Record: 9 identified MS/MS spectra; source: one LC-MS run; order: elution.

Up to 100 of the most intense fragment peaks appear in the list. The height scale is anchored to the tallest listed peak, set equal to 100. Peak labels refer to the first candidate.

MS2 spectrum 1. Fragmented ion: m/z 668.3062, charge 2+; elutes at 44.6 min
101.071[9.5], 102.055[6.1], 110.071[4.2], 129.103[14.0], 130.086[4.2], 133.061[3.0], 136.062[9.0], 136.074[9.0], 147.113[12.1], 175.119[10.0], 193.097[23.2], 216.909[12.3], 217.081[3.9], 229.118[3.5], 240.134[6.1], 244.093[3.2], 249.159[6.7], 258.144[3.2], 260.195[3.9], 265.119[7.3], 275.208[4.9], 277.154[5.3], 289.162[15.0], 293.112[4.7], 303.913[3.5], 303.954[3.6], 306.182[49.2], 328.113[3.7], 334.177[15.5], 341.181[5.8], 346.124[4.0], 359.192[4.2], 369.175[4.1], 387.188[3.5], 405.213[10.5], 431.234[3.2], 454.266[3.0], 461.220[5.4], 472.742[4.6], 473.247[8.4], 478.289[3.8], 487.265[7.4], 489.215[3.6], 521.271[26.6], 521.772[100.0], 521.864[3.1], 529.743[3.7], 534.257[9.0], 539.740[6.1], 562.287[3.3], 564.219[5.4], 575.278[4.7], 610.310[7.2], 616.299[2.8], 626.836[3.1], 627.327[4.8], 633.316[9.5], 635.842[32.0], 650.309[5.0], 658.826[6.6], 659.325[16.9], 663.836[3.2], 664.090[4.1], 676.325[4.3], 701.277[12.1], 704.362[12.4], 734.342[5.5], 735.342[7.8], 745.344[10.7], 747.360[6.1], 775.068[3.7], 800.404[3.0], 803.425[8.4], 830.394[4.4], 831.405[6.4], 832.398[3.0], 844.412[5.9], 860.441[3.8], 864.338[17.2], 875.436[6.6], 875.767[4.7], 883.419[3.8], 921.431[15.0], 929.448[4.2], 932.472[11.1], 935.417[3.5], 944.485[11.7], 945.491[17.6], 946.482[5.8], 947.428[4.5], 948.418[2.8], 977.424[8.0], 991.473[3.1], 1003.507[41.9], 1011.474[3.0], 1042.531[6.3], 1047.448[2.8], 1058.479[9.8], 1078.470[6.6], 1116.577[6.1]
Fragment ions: 110.071: H immonium; 136.074: Y immonium; 175.119: y(1)+; 240.134: b(3)-H2O+; 258.144: b(3)+; 289.162: y(2)+; 341.181: b(4)-H2O+; 359.192: b(4)+; 454.266: b(5)-H2O+; 489.215: y(7)++; 539.740: y(8)++; 564.219: y(4)+; 701.277: y(5)+; 864.338: y(6)+; 977.424: y(7)+; 1047.448: b(9)+; 1078.470: y(8)+
Proposed peptide: GSLTLYHC(+57.02)DNR (prob. 90%)
Molecular formula: C55H86N18O19S
Calculated monoisotopic mass: 1334.6037 Da
Share of listed intensity explained: 14%
Bonds covered: 7 of 10
From protein: Polypeptide N-acetylgalactosaminyltransferase 5 (Galnt5, Q8C102)
Observed mass: 1334.598 Da

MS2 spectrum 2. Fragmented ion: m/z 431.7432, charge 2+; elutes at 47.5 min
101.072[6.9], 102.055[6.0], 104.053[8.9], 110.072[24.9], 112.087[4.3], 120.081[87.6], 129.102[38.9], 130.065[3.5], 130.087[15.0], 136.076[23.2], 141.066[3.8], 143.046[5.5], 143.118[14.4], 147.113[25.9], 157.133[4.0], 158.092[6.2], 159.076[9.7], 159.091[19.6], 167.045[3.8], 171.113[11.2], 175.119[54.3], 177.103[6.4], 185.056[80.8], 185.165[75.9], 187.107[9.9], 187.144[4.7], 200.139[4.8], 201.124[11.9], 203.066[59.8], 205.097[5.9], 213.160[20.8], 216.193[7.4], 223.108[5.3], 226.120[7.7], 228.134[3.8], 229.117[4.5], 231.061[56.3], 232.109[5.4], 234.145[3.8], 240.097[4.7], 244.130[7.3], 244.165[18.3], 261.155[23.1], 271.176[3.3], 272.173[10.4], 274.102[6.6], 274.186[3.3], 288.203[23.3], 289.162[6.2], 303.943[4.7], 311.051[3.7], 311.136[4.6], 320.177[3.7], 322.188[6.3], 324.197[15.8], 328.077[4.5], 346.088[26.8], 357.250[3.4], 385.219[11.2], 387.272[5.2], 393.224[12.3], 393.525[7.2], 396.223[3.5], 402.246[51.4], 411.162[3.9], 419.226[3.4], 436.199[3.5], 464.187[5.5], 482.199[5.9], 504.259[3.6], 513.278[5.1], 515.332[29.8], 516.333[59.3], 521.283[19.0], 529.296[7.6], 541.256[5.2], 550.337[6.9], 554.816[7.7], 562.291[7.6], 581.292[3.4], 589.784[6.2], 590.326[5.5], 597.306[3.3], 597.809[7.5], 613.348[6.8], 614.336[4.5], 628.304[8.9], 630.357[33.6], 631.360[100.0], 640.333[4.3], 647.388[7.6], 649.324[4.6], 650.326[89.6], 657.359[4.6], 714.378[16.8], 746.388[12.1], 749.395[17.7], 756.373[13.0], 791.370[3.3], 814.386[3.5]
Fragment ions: 101.072: Q immonium; 102.055: E immonium; 112.087: R-NH3 immonium; 120.081: F immonium; 158.092: y(1)-NH3+; 175.119: y(1)+; 185.165: a(2)+; 213.160: b(2)+; 322.188: y(2)+; 393.224: y(3)+; 504.259: y(4)-NH3+; 521.283: y(4)+; 650.326: y(5)+; 749.395: y(6)+
Proposed peptide: LVEQAFR (prob. 99%)
Molecular formula: C39H63N11O11
Calculated monoisotopic mass: 861.4709 Da
Share of listed intensity explained: 26%
Bonds covered: 6 of 6
Observed mass: 861.472 Da
Likely interfering peptide: DDDLNLR (2+), giving 231.061: b(2)+; 288.203: y(2)+; 346.088: b(3)+; 402.246: y(3)+; 515.332: y(4)+; 630.357: y(5)+

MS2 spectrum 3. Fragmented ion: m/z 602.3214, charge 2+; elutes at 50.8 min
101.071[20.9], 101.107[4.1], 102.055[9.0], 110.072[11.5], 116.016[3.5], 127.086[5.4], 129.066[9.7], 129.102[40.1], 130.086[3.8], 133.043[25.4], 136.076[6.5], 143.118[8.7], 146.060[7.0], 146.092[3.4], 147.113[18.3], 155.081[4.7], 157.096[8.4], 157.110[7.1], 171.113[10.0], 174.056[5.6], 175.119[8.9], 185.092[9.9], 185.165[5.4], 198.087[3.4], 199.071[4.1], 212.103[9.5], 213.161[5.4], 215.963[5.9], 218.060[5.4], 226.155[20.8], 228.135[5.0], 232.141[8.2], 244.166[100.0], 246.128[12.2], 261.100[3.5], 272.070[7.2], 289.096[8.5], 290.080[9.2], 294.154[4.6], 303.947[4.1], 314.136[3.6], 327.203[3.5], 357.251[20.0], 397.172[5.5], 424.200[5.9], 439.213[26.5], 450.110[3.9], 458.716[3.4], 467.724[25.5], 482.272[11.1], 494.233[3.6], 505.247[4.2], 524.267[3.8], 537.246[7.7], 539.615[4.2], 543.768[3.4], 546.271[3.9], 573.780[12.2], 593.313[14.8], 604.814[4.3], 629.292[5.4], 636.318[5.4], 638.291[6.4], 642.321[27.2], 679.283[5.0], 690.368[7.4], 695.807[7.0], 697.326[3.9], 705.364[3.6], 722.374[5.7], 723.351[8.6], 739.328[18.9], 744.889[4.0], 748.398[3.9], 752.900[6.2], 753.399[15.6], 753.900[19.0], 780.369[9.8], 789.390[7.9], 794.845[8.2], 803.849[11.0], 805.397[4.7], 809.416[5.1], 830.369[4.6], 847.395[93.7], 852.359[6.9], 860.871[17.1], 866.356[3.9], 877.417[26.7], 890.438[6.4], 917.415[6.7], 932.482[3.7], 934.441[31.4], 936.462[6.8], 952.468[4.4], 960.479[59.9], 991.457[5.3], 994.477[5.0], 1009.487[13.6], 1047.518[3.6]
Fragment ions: 101.107: K immonium; 129.102: y(1)-H2O+; 130.086: y(1)-NH3+; 136.076: Y immonium; 147.113: y(1)+; 226.155: y(2)-H2O+; 244.166: y(2)+; 357.251: y(3)+; 424.200: b(7)++; 482.272: b(4)+; 524.267: y(9)++; 593.313: p-H2O++; 722.374: y(6)+; 830.369: b(7)-NH3+; 847.395: b(7)+; 932.482: a(8)+; 960.479: b(8)+
Proposed peptide: RPIDSYDLPK (prob. 99%)
Molecular formula: C54H86N14O17
Calculated monoisotopic mass: 1202.6295 Da
Share of listed intensity explained: 37%
Bonds covered: 5 of 9
From protein: LIM domain only 7 (Lmo7, A0AAQ4VMW3)
Observed mass: 1202.628 Da
Likely interfering peptide: SPETFPTPDGR (2+), giving 175.119: y(1)+; 185.092: b(2)+; 232.141: y(2)+; 314.136: b(3)+; 642.321: y(6)+; 789.390: y(7)+; 890.438: y(8)+

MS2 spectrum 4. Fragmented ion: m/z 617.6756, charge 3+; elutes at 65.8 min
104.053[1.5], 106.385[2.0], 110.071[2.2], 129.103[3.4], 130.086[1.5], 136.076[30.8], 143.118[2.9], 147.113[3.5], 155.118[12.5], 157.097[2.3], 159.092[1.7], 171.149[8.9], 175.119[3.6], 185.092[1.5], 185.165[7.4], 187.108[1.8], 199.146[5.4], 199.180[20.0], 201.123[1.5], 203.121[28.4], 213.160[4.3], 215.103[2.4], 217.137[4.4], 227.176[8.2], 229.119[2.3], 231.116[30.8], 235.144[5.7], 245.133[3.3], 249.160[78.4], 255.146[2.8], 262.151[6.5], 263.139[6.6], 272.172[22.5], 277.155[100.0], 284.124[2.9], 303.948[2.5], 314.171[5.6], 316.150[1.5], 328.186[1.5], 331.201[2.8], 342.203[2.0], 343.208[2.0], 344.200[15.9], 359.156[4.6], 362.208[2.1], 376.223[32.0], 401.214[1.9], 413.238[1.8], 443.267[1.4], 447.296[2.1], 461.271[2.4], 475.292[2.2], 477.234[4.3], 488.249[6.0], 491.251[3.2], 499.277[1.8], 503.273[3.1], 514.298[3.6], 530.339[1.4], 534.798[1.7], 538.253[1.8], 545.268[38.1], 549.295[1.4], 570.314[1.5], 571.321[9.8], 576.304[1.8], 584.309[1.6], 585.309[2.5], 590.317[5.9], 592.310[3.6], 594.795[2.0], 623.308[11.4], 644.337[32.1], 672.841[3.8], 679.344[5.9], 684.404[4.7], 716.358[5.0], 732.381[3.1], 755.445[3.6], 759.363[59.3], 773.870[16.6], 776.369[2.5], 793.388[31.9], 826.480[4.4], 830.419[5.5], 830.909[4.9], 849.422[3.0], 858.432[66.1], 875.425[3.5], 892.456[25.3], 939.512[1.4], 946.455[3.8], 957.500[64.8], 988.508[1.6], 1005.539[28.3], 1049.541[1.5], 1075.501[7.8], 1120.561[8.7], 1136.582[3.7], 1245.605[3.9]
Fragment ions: 110.071: H immonium; 136.076: Y immonium; 175.119: y(1)+; 249.160: a(2)+; 277.155: b(2)+; 514.298: y(4)+; 571.321: y(5)+; 584.309: b(11)++; 684.404: y(6)+; 755.445: y(7)+; 826.480: y(8)+
Proposed peptide: YIHDKSPAIAALGPIER (prob. 90%)
Molecular formula: C84H135N23O24
Calculated monoisotopic mass: 1850.0050 Da
Share of listed intensity explained: 24%
Bonds covered: 7 of 16
From protein: Mitochondrial-processing peptidase subunit beta (Pmpcb, Q9CXT8)
Observed mass: 1850.005 Da
Likely interfering peptide: IYVVDVGSEPR (2+), giving 272.172: y(2)+; 376.223: b(3)+; 401.214: y(3)+; 475.292: b(4)+; 488.249: y(4)+; 545.268: y(5)+; 590.317: b(5)+; 644.337: y(6)+; 759.363: y(7)+; 858.432: y(8)+; 957.500: y(9)+; 1120.561: y(10)+

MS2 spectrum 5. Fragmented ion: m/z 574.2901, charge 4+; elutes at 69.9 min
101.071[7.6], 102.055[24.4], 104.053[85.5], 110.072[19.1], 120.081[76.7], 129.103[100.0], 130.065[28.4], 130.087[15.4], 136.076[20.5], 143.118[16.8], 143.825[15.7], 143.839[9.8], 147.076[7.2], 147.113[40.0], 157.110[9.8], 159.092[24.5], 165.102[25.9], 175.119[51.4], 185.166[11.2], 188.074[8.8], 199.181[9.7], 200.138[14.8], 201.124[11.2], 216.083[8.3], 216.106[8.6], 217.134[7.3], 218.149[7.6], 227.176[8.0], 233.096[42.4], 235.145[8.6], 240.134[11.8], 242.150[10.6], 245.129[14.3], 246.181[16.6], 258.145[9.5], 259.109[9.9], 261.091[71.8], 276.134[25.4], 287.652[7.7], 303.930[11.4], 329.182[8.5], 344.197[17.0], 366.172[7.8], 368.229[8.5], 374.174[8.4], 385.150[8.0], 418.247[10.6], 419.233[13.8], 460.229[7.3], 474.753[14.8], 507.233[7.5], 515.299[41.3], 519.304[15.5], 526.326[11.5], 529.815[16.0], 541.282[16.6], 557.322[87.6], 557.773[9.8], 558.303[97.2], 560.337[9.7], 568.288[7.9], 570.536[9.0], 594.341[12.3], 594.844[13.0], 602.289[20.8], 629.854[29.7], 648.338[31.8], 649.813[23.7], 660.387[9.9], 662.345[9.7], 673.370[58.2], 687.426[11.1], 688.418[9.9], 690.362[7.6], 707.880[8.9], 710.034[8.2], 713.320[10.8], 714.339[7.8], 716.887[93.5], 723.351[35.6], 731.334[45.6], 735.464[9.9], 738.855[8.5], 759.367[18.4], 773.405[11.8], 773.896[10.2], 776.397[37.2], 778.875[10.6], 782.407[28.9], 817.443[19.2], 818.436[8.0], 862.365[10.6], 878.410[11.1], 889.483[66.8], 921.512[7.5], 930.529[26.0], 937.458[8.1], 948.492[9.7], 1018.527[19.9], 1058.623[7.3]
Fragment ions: 101.071: Q immonium; 102.055: E immonium; 104.053: M immonium; 129.103: y(1)-H2O+; 130.087: y(1)-NH3+; 147.113: y(1)+; 159.092: W immonium; 200.138: b(2)+; 246.181: y(2)+; 329.182: b(3)+; 366.172: b(6)++; 529.815: y(9)++; 560.337: y(5)+; 594.341: y(10)++; 594.844: y(10)++ M+1; 602.289: b(5)+; 629.854: y(11)++; 673.370: y(12)++; 707.880: y(13)-H2O++; 713.320: b(6)-H2O+; 716.887: y(13)++; 731.334: b(6)+; 773.405: y(14)-H2O++; 773.896: y(14)-NH3++; 782.407: y(14)++; 817.443: y(7)+; 930.529: y(8)+; 1058.623: y(9)+
Proposed peptide: AKESWEMSSAEKLEQSNIVK (prob. 99%)
Molecular formula: C98H160N26O35S
Calculated monoisotopic mass: 2293.1260 Da
Share of listed intensity explained: 36%
Bonds covered: 14 of 19
From protein: Peptidyl-prolyl cis-trans isomerase FKBP4 (Fkbp4, P30416)
Observed mass: 2293.131 Da
Likely interfering peptide: MELQEMQLK (2+), giving 261.091: b(2)+; 374.174: b(3)+; 648.338: y(5)+; 776.397: y(6)+; 889.483: y(7)+; 1018.527: y(8)+

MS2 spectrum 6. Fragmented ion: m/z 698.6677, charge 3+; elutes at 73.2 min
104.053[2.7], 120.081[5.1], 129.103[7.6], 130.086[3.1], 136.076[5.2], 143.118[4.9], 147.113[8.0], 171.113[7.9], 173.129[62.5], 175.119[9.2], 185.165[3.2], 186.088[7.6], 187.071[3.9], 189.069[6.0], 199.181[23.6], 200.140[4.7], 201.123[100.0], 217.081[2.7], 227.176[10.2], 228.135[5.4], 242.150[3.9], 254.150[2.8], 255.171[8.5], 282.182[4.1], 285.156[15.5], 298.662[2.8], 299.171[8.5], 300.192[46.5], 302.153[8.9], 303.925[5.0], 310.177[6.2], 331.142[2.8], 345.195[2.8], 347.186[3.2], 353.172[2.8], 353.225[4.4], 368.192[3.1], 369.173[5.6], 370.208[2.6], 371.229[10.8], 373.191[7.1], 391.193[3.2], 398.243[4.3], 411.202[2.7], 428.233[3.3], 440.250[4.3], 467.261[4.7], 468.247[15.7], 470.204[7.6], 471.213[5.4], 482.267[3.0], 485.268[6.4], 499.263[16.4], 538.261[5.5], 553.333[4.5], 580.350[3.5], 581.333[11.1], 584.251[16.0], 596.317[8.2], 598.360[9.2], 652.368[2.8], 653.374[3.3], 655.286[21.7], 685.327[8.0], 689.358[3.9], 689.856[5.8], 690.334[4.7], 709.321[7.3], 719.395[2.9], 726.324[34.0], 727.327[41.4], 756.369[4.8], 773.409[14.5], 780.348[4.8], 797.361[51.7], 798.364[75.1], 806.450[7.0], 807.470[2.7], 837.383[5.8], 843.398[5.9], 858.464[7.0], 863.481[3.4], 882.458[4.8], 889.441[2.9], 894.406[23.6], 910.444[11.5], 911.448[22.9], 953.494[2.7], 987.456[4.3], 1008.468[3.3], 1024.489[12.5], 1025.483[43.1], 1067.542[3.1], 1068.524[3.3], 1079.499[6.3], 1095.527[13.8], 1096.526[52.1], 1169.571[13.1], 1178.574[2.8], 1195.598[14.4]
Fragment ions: 120.081: F immonium; 175.119: y(1)+; 298.662: b(5)++; 347.186: b(6)++; 391.193: y(3)+; 499.263: b(4)+; 538.261: y(4)+; 596.317: b(5)+; 685.327: y(5)+; 756.369: y(6)+; 798.364: y(15)++; 806.450: b(7)+; 843.398: y(7)+; 863.481: b(8)+; 987.456: y(9)+
Proposed peptide: RVQDPPLGEDGSSAFFSER (prob. 90%)
Molecular formula: C90H136N26O32
Calculated monoisotopic mass: 2092.9814 Da
Share of listed intensity explained: 14%
Bonds covered: 12 of 18
From protein: Supervillin (Svil, Q8K4L3)
Observed mass: 2092.981 Da
Likely interfering peptide: SLVANLAAANC(+57.02)YK (2+), giving 147.113: y(1)+; 201.123: b(2)+; 300.192: b(3)+; 310.177: y(2)+; 371.229: b(4)+; 470.204: y(3)+; 485.268: b(5)+; 584.251: y(4)+; 598.360: b(6)+; 655.286: y(5)+; 726.324: y(6)+; 797.361: y(7)+; 910.444: y(8)+; 1024.489: y(9)+; 1095.527: y(10)+

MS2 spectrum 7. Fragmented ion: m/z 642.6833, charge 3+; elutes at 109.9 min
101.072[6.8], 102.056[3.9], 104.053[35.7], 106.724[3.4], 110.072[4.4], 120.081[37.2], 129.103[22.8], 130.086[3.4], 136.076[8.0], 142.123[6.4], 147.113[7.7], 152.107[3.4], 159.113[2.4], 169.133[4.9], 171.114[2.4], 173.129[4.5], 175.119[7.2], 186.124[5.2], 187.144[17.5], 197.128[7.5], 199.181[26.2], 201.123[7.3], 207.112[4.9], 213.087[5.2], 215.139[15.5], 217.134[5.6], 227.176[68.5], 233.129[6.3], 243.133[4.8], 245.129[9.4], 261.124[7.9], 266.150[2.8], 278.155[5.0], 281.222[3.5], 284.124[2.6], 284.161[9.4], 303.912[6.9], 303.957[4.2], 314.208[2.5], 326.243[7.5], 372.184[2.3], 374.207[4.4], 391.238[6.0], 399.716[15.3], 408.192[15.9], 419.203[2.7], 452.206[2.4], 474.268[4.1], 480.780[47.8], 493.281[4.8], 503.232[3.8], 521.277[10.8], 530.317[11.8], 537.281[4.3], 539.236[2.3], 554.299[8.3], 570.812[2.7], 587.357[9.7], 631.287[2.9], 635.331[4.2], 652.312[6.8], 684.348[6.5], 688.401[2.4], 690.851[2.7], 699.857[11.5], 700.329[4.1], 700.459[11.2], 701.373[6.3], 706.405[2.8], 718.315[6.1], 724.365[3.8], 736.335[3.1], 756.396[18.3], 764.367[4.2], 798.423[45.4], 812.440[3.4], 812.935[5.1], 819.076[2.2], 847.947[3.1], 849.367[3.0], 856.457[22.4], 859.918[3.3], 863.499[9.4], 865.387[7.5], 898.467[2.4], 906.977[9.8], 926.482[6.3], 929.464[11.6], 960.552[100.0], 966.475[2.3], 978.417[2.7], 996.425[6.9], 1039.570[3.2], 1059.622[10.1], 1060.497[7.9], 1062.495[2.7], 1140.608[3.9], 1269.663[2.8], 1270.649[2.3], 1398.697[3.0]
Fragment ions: 102.056: E immonium; 120.081: F immonium; 175.119: y(1)+; 187.144: a(2)+; 197.128: b(2)-H2O+; 215.139: b(2)+; 284.161: b(3)-H2O+; 314.208: SLL internal; 537.281: y(4)+; 570.812: y(9)++; 635.331: y(10)++; 684.348: y(5)+; 690.851: y(11)-H2O++; 699.857: y(11)++; 756.396: y(12)++; 812.440: y(6)+; 812.935: y(13)++; 847.947: y(14)-NH3++; 856.457: y(14)++; 898.467: y(15)-NH3++; 906.977: y(15)++; 926.482: y(7)+; 1039.570: y(8)+; 1140.608: y(9)+; 1269.663: y(10)+; 1398.697: y(11)+
Proposed peptide: LTSLLEETLNKFNFTR (prob. 99%)
Molecular formula: C87H140N22O27
Calculated monoisotopic mass: 1925.0258 Da
Share of listed intensity explained: 23%
Bonds covered: 13 of 15
From protein: Nuclear receptor-binding protein (Nrbp1, Q99J45)
Observed mass: 1925.028 Da
Likely interfering peptide: GKDAMQSFMMPFYLMK (3+), giving 147.113: y(1)+; 186.124: b(2)+; 278.155: y(2)+; 391.238: y(3)+; 503.232: b(5)+; 554.299: y(4)+; 631.287: b(6)+; 701.373: y(5)+; 718.315: b(7)+; 798.423: y(6)+; 865.387: b(8)+; 929.464: y(7)+; 996.425: b(9)+; 1060.497: y(8)+

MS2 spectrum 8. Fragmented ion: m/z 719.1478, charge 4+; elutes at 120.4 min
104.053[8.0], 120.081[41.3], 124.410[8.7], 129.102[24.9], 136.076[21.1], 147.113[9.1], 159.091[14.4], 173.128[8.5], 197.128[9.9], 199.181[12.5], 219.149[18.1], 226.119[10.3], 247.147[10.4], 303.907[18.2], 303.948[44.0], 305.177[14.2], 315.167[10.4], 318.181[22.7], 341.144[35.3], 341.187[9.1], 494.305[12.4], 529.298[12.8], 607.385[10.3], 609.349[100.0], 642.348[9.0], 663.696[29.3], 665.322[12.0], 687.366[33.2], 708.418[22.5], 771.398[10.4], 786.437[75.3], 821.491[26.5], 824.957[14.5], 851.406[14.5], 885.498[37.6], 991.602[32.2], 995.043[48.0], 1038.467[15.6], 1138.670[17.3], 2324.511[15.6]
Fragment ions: 120.081: F immonium; 159.091: W immonium; 197.128: VP internal; 226.119: PQ internal; 305.177: y(5)++; 315.167: GSAV internal; 318.181: FGI internal; 341.144: PQD internal; 341.187: b(3)-H2O+; 529.298: b(5)+; 609.349: y(5)+; 663.696: y(17)+++; 665.322: PQDPLN internal; 687.366: b(7)+; 708.418: y(6)+; 786.437: b(8)+; 821.491: y(7)+; 824.957: y(14)++; 885.498: b(9)+; 991.602: y(9)+; 995.043: y(17)++; 1138.670: y(10)+
Proposed peptide: TKELGSAVVPQDPLNWFGILVPHSLR (prob. 90%)
Molecular formula: C133H209N35O36
Calculated monoisotopic mass: 2872.5599 Da
Share of listed intensity explained: 70%
Bonds covered: 10 of 25
Observed mass: 2872.562 Da

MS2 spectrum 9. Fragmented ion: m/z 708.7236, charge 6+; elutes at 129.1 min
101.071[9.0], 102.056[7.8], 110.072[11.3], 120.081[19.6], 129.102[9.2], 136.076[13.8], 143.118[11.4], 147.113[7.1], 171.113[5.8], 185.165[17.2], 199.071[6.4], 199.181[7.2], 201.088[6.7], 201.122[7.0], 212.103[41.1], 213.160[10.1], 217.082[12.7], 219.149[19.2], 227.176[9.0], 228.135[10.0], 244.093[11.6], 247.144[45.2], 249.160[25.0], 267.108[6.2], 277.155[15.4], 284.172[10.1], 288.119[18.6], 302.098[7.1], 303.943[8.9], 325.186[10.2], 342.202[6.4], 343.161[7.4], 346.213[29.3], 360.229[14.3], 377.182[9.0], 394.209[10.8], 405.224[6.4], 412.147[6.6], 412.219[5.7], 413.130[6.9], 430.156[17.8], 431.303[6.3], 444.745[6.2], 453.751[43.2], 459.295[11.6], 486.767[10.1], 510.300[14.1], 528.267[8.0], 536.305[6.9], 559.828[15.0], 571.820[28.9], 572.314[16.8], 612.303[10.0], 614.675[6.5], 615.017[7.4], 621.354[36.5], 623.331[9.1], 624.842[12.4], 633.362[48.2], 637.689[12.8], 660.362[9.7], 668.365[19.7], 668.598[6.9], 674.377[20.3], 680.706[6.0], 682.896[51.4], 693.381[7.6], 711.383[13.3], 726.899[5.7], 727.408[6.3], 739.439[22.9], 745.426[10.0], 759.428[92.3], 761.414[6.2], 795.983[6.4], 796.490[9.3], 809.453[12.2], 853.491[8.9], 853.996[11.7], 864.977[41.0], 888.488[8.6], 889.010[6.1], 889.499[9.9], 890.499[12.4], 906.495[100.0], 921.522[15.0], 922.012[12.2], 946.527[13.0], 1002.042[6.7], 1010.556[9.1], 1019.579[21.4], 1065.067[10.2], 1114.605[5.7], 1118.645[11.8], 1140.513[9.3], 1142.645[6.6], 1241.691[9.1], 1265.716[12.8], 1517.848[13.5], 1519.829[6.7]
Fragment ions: 101.071: Q immonium; 102.056: E immonium; 110.072: H immonium; 120.081: F immonium; 129.102: y(1)-H2O+; 136.076: Y immonium; 143.118: VA-CO internal; 147.113: y(1)+; 171.113: VA internal; 185.165: LV-CO internal; 199.071: SE-H2O internal; 199.181: LL-CO internal; 201.088: EA internal; 201.122: LS internal; 212.103: PN internal; 213.160: LV internal; 217.082: SE internal; 219.149: VF-CO internal; 227.176: LL internal; 228.135: NL internal; 244.093: EN internal; 247.144: VF internal; 249.160: a(2)+; 277.155: b(2)+; 284.172: y(2)+; 288.119: SEA internal; 302.098: DAD internal; 325.186: PNL internal; 342.202: DLL internal; 343.161: ENV internal; 346.213: a(3)+; 360.229: LVF internal; 405.224: y(6)++; 412.219: PNLS internal; 430.156: QDAD internal; 453.751: y(7)++; 459.295: LVFV internal; 559.828: y(9)++; 612.303: PNLSEA internal; 614.675: b(17)+++; 623.331: PHQFI internal; 624.842: b(11)++; 633.362: y(10)++; 674.377: b(12)++; 682.896: y(11)++; 739.439: y(12)++; 759.428: b(14)++; 795.983: y(13)++; 796.490: y(13)++ M+1; 853.491: y(14)++; 853.996: y(14)++ M+1; 864.977: b(16)++; 889.010: y(15)++; 889.499: b(8)-NH3+; 906.495: y(7)+; 921.522: b(17)++; 946.527: y(16)++; 1002.042: y(17)-NH3++; 1010.556: y(17)++; 1019.579: y(8)+; 1065.067: b(20)++; 1114.605: b(21)++; 1118.645: y(9)+; 1265.716: y(10)+; 1517.848: b(14)+
Proposed peptide: YLPGHKLPENVVAVPNLSEAVQDADLLVFVIPHQFIHK (prob. 99%)
Molecular formula: C199H308N50O53
Calculated monoisotopic mass: 4246.2943 Da
Share of listed intensity explained: 75%
Bonds covered: 21 of 37
From protein: Glycerol-3-phosphate dehydrogenase 1-like protein (Gpd1l, Q3ULJ0)
Observed mass: 4246.298 Da

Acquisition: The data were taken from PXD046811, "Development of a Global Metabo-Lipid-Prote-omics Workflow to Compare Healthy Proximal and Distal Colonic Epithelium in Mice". Organism: Mus musculus. Conditions of this sample: genotype: wild type; health: healthy. Cleavage enzyme: trypsin. Instrument and fragmentation method: Q Exactive HF-X, HCD.